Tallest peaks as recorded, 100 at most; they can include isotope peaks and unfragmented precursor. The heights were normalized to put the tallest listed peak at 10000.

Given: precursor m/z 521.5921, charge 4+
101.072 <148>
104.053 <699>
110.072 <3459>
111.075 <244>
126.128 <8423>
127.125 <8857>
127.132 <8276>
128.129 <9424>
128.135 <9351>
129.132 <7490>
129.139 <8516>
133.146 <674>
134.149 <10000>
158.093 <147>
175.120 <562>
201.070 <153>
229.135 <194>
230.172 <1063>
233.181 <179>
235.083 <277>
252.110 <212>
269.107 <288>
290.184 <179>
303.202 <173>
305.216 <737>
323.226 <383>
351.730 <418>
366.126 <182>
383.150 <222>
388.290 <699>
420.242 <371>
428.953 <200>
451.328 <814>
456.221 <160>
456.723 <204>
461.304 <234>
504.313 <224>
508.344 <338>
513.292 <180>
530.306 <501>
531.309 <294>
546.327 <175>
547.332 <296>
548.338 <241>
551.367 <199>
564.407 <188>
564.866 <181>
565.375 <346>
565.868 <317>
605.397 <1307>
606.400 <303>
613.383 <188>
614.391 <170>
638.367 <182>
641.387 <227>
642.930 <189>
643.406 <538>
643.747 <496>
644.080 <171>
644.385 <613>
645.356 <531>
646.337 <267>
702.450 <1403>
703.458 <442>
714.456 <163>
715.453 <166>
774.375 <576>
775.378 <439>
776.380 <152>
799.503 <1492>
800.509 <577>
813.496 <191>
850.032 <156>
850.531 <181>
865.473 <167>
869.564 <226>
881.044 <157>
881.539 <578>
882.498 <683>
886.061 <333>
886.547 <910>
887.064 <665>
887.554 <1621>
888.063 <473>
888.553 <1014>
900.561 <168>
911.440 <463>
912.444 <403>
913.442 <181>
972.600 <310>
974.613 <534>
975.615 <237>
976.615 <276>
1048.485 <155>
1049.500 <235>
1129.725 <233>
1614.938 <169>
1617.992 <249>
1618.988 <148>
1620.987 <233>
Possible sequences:
* [TMTpro]-DK[TMTpro]K[TMTpro]PPPGK[TMTpro] (prob. 0.99)
Elemental formula: C71[13C]28H167N15[15N]8O23
Calculated mass: 2082.3307 Da
Precursor error: +4.1 ppm
Matched intensity: 73%
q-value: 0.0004
From protein: Protein piccolo (Pclo, Q9QYX7)
Taxon: Mus musculus
Residues the ladder does not order: G7-K8
Peak assignments: 126.128: reporter ion; 127.125: reporter ion; 127.132: reporter ion; 128.129: reporter ion; 128.135: reporter ion; 129.132: reporter ion; 129.139: reporter ion; 133.146: reporter ion; 134.149: reporter ion; 303.202: y3++; 305.216: intact tag; 351.730: y4++; 420.242: b1; 428.953: b3+++; 461.304: b4+++; 508.344: y2; 605.397: y3; 606.400: y3 iso1; 642.930: b3++; 702.450: y4; 703.458: y4 iso1; 799.503: y5; 800.509: y5 iso1

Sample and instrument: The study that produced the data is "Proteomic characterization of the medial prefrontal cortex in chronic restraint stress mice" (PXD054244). The analysed material came from Mus musculus. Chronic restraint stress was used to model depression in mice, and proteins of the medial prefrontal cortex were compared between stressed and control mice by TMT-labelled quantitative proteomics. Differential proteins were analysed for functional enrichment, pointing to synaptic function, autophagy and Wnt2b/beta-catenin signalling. Conditions of this sample: material: medial prefrontal cortex. The protease here was trypsin. What were the spectra measured on? Orbitrap Fusion Lumos.